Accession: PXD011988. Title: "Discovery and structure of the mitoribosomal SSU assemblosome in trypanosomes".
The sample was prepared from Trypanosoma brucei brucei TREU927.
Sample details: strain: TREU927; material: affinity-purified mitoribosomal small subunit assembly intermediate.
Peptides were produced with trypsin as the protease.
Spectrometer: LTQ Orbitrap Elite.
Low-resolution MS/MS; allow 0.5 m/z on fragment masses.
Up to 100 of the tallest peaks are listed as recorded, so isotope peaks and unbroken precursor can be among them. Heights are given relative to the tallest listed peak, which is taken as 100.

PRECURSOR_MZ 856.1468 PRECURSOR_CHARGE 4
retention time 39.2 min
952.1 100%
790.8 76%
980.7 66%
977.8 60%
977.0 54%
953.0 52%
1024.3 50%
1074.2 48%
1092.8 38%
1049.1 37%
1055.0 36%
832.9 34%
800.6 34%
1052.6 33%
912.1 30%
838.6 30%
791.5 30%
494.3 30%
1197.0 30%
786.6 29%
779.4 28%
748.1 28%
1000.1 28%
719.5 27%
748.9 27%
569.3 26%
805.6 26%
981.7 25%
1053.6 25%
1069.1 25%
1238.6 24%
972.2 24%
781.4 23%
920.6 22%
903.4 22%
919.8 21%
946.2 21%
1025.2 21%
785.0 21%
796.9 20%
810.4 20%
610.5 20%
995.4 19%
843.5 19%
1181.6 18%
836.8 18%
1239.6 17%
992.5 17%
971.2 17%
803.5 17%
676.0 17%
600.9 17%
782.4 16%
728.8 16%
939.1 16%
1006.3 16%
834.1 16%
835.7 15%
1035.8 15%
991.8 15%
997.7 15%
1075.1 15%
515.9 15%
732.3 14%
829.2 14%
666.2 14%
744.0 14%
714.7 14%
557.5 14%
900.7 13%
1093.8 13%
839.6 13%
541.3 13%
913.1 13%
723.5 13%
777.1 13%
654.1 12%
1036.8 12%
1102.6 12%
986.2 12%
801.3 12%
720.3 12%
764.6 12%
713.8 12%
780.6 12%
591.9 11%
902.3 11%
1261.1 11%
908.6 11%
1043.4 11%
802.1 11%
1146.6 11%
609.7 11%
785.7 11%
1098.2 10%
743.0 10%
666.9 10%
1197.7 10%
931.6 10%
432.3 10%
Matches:
1. AMNDHPHVQTSMLHVYANHGEGSEGLDSFLK, 0.99
Modified residues: none
Chemical formula: C147H221N43O48S2
Monoisotopic mass: 3420.5616 Da
Intensity explained: 37%
Cleavages seen: 17 of 30
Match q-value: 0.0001
Protein's organism: Trypanosoma brucei
Neutral mass: 3420.558 Da
Order not fixed by the main ion series: A1-M2, N3-D4, H7-S11, M12-L13, V15-Y16, A17-N18, G25-D27, S28-F29, L30-K31
Peak assignments: 432.3 (b4) | 494.3 (y4) | 569.3 (b5) | 666.2 (b6) | 779.4 (y7) | 780.6 (y7 isotope) | 790.8 (b21+++) | 800.6 (b14++) | 908.6 (y8) | 912.1 (y17++) | 931.6 (b16++) | 952.1 (y26+++) | 977.0 (b27+++) | 980.7 (y18++) | 995.4 (y9) | 1024.3 (b18++) | 1052.6 (y10) | 1053.6 (y10 isotope) | 1055.0 (b29+++) | 1074.2 (y29+++) | 1092.8 (b19++ or b30+++) | 1102.6 (y20++) | 1181.6 (y11) | 1238.6 (y12) | 1239.6 (y12 isotope)